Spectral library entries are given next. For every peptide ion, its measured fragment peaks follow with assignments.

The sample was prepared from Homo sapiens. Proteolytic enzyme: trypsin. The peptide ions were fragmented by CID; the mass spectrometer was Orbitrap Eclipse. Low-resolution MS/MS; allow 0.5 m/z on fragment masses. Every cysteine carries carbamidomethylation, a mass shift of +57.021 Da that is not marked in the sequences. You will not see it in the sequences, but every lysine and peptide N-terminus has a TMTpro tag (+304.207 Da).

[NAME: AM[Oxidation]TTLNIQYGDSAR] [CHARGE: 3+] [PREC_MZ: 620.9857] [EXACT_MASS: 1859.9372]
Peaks
333.21 34 "y3"
345.22 44
354.27 96
363.31 28
389.62 35
398.63 33 "y7^2+"
410.87 160
419.75 80
448.23 53 "y4"
451.32 68
455.36 63 "y8^2+"
467.85 33
476.79 159 "b6^2+"
505.21 237 "y5"
506.27 80 "y5 iso1"
512.51 99 "y9^2+"
519.47 65
524.49 29
533.45 999 "b7^2+"
534.37 133
543.32 44
568.93 57 "y10^2+"
577.42 37
588.80 169 "b8-H2O^2+ or b8-NH3^2+"
589.88 29
593.33 44
594.24 67
597.45 160 "b8^2+"
598.39 45
600.57 76
603.41 73
604.34 38
609.42 223
612.14 96
612.91 43
668.30 295 "y6"
669.31 122 "y6 iso1"
670.44 105
671.46 47
679.01 475 "b9^2+"
679.85 69
707.50 103 "b10^2+"
708.34 27
725.37 70 "b4"
731.38 31
764.94 39 "b11^2+"
779.28 35
791.58 40
796.31 356 "y7"
797.30 138 "y7 iso1"
798.36 39
808.58 55
835.12 48
838.42 82 "b5"
839.44 38 "b5 iso1"
909.48 57 "y8"
910.44 34 "y8 iso1"
952.50 76 "b6"
953.43 43 "b6 iso1"
1023.45 121 "y9"
1024.47 63 "y9 iso1"
1065.56 57 "b7"
1066.53 30 "b7 iso1"
1085.52 32
How sure: 99%